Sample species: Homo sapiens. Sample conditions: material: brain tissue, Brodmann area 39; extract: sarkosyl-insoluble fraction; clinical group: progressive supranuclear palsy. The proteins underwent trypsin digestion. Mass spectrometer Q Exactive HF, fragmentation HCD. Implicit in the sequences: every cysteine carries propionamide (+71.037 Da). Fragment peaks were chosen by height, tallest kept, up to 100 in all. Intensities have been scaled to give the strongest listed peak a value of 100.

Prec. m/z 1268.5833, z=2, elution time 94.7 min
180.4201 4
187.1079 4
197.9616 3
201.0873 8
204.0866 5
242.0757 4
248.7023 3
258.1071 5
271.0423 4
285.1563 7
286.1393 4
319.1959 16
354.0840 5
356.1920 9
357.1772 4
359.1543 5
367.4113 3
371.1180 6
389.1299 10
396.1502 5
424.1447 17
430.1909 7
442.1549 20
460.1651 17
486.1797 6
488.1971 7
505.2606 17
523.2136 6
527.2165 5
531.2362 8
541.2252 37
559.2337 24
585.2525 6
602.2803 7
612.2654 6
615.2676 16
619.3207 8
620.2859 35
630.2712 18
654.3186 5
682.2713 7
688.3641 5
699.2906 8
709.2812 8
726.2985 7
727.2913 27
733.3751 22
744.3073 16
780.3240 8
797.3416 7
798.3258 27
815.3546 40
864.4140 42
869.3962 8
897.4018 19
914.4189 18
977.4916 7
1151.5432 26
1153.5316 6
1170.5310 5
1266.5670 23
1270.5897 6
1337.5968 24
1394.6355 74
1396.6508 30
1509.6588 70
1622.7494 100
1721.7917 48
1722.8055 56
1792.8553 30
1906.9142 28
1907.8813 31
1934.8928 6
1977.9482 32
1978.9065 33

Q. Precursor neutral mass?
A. The expression (m/z − 1.00728) × 2 evaluates to 2535.152 Da.

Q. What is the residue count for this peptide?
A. A total of 25 residues.

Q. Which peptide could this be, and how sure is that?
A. AEGSDVANAVLDGADCIMLS[Formyl]GETAK
Chance of being right: 0.90

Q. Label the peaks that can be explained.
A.
m/z 201.0873: b2
m/z 258.1071: b3
m/z 285.1563: internal VAN
m/z 286.1393: internal DVA
m/z 319.1959: y3
m/z 356.1920: internal VANA
m/z 357.1772: internal LDGA
m/z 359.1543: internal GSDV
m/z 389.1299: internal EGSD
m/z 442.1549: b5-H2O
m/z 460.1651: b5
m/z 505.2606: y5
m/z 531.2362: a6
m/z 541.2252: b6-H2O
m/z 559.2337: b6
m/z 602.2803: y6-H2O
m/z 612.2654: b7-H2O
m/z 620.2859: y6
m/z 630.2712: b7
m/z 726.2985: b8-H2O
m/z 727.2913: b8-NH3
m/z 733.3751: y7
m/z 744.3073: b8
m/z 797.3416: b9-H2O
m/z 798.3258: b9-NH3
m/z 815.3546: b9
m/z 864.4140: y8
m/z 897.4018: b10-NH3
m/z 914.4189: b10
m/z 977.4916: y9
m/z 1151.5432: y10
m/z 1266.5670: y11
m/z 1270.5897: b14
m/z 1337.5968: y12
m/z 1394.6355: y13
m/z 1509.6588: y14
m/z 1622.7494: y15
m/z 1721.7917: y16
m/z 1722.8055: y16+i
m/z 1792.8553: y17
m/z 1906.9142: y18
m/z 1977.9482: y19

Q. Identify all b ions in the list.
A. b2, b3, b5, b6, b7, b8, b9, b10 and b14.

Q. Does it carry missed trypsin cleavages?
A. No.

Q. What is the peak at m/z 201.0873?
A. The identity of the m/z 201.0873 peak is b2: the first 2 residues (AE), charge 1+.